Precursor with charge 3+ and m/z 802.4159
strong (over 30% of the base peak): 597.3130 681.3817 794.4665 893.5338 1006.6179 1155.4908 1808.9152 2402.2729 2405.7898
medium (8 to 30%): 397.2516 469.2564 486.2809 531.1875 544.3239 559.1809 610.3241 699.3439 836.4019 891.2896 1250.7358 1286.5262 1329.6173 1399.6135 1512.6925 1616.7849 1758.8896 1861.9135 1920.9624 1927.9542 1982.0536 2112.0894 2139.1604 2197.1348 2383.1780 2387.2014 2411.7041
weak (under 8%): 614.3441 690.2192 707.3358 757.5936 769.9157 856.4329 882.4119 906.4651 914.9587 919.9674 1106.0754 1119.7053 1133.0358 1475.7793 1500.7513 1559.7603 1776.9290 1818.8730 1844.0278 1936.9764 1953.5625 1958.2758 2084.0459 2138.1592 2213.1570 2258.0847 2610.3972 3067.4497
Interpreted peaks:
y3: 397.2516
y4: 544.3239
y5: 681.3817
y6: 794.4665
y7: 893.5338
y8: 1006.6179
y9: 1119.7053
y10: 1250.7358
y14^2: 856.4329
y15: 1808.9152
y16: 1936.9764
y17: 2084.0459
y18: 2197.1348
b4: 469.2564
b5: 597.3130
b10: 1155.4908
b11: 1286.5262
b12: 1399.6135
b13: 1512.6925
b16: 1861.9135
int. PC(cam)DGE: 559.1809
int. PC(cam)DGEM: 690.2192
Candidates, best first:
1) HALFQPC(cam)DGEMIIVLHFHLK (confidence 99%)
Mods: carbamidomethylation on C7
Residues the ladder does not order: H1-A2, C7-E10, H18-K20

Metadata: Sampled organism(s): Mus musculus. Recorded for this sample: treatment: proximity-dependent biotinylation of Lima1 interactors; extract: anti-biotin antibody enrichment of biotinylated peptides. Proteolysis was carried out with trypsin. Acquisition was done on timsTOF Pro. The software merged each recognised isotope cluster into one peak at charge 1.